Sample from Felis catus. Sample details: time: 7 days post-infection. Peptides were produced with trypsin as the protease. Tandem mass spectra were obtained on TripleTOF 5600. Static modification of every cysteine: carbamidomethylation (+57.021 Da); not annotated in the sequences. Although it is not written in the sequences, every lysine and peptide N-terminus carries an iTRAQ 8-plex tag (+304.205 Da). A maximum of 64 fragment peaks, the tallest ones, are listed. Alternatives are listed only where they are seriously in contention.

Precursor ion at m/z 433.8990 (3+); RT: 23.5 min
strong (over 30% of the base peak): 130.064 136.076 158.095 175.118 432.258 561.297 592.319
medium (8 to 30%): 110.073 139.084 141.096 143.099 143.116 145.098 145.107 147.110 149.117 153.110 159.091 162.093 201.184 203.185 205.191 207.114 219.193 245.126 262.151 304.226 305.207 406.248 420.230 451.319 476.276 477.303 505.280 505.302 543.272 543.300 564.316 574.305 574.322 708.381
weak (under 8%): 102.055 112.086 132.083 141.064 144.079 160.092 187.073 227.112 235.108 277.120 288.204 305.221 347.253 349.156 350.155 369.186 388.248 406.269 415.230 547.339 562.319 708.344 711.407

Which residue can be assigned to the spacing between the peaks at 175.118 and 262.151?
gap=87.033; residue=serine (S); residue mass=87.032

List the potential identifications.
EASFEGISR
Match confidence: confident

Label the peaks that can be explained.
y1 at 175.118; y2 at 262.151; y4 at 432.258; y5 at 561.297; y6 at 708.381; b3 at 592.319; y1-NH3 at 158.095; y2-NH3 at 245.126; y4-NH3 at 415.230; b3-H2O at 574.322; a2 at 477.303; Imm-E at 102.055; Imm-R-NH3 at 112.086

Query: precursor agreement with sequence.
Referenced to the computed m/z of 433.8997, the error is -1.7 ppm.

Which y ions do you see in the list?
y1, y2, y4, y5 and y6.

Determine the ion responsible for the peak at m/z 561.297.
The ion at m/z 561.297 is y5, corresponding to the last 5 residues (EGISR), charge 1+.

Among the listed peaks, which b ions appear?
b3.